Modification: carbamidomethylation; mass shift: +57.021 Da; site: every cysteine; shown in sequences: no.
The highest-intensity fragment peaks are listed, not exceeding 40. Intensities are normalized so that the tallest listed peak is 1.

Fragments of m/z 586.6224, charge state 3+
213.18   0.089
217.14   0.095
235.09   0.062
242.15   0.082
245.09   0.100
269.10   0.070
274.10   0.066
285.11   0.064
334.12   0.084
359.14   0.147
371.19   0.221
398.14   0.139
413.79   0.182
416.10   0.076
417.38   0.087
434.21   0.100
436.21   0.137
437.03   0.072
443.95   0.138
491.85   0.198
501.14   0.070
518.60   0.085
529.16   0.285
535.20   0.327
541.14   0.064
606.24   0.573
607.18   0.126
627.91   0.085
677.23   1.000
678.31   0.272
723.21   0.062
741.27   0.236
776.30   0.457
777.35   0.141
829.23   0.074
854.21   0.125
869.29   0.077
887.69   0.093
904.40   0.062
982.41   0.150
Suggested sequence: IM[Oxidation]HMPDLQVAATCVR
Probability correct: 70%
Other candidates: IMHM[Oxidation]PDLQVAATCVR [30%]
Marked peaks under the best match: {"274.10": "y2", "371.19": "b6^2+", "398.14": "b3", "416.10": "y3-H2O", "434.21": "y3", "491.85": "b8^2+", "501.14": "a4", "529.16": "b4", "535.20": "y4", "541.14": "b9^2+", "606.24": "y5", "607.18": "y5 isotope", "677.23": "y6", "678.31": "y6 isotope", "723.21": "b6-H2O", "741.27": "b6", "776.30": "y7", "777.35": "y7 isotope", "854.21": "b7", "904.40": "y8", "982.41": "b8"}

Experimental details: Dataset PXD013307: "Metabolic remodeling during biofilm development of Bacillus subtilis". This one is from Bacillus subtilis subsp. subtilis NCIB 3610 = ATCC 6051 = DSM 10. Protease for the digest: trypsin. The experiment used HCD for fragmentation. The fragment scans are low resolution (about ±0.5 m/z).